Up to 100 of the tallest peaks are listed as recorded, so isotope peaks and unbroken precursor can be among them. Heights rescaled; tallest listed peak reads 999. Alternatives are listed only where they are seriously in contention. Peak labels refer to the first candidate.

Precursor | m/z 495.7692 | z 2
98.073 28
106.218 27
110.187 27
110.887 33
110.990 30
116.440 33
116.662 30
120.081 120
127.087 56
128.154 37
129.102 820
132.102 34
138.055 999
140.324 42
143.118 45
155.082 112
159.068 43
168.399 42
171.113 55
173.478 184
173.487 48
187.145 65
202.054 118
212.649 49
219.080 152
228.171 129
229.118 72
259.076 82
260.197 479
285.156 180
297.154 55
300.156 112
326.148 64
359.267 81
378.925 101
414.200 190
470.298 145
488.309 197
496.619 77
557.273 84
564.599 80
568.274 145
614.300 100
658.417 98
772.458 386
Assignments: 132.102 is y1+, 260.197 is y2+, 359.267 is y3+, 488.309 is y4+, 658.417 is y6+, 772.458 is y7+, 219.080 is b2+, 470.298 is y4-H2O+, 155.082 is b2-CH4SO+, 326.148 is b4-CH4SO+, 568.274 is b6-CH4SO+, 285.156 is NGI internal, 300.156 is GIE internal, 414.200 is NGIE internal
Best match: AM(+15.99)NGIEVKL
Probability: 99%
Other possibilities: none found
Chemical formula: C42H75N11O14S
Calculated mass: 989.5216 Da
Error: +2.3 ppm
Intensity explained: 39%
Protein: Breakpoint cluster region protein (BCR, P11274)
Position in protein: 1021-1029
Species: Homo sapiens

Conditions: Sample organism: Homo sapiens. Experimental condition: run type: fraction series; strain: SK-N-MC expressing HLA-A*02:01; material: cells; health: Ewing sarcoma; treatment: untreated; extract: HLA class I peptides (bb7.2 immunoprecipitation); fraction: 1. Protease: none. Instrument used: Orbitrap Fusion.